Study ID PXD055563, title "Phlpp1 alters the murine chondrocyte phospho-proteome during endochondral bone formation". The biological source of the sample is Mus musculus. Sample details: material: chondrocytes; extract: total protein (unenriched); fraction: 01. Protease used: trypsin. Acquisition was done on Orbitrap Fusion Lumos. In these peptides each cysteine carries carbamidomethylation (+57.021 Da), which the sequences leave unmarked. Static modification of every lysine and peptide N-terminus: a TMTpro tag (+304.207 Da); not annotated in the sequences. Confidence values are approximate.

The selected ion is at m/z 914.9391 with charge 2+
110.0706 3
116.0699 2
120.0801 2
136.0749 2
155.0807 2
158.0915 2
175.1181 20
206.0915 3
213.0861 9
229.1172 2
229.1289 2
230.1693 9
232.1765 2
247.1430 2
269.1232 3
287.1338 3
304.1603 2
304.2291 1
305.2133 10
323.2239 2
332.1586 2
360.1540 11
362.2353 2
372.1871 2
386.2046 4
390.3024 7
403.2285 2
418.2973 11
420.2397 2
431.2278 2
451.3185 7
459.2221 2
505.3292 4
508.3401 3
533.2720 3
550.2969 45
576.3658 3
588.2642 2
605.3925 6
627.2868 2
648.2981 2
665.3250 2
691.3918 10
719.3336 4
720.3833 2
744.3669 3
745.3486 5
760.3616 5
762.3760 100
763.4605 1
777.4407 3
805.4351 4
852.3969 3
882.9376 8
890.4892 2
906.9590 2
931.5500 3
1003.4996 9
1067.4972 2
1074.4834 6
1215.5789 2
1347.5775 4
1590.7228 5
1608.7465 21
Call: LSADNM[Oxidation]DPDFVER
Confidence: confident, 99%
Chemical formula: C71[13C]7H122N18[15N]2O28S
Calculated mass: 1827.8634 Da
Precursor mass error: +0.2 ppm
Order taken from the database: M6-D7
Annotation: 120.0801 -> Imm-F, 158.0915 -> y1-NH3, 175.1181 -> y1, 213.0861 -> internal-DP, 229.1172 -> internal-VE, 247.1430 -> internal-FV, 287.1338 -> y2-NH3, 304.1603 -> y2, 305.2133 -> whole tag, 360.1540 -> internal-PDF, 386.2046 -> y3-NH3, 390.3024 -> a1, 403.2285 -> y3, 418.2973 -> b1, 459.2221 -> internal-PDFV, 505.3292 -> b2, 533.2720 -> y4-NH3, 550.2969 -> y4, 576.3658 -> b3, 588.2642 -> internal-PDFVE, 648.2981 -> y5-NH3, 665.3250 -> y5, 691.3918 -> b4, 744.3669 -> y6-H2O, 745.3486 -> y6-NH3, 762.3760 -> y6, 777.4407 -> a5, 805.4351 -> b5, 882.9376 -> precursor-CH4SO 2+, 1003.4996 -> b7-CH4SO, 1067.4972 -> b7, 1074.4834 -> y9-CH4SO, 1215.5789 -> b9-CH4SO, 1347.5775 -> y12-CH4SO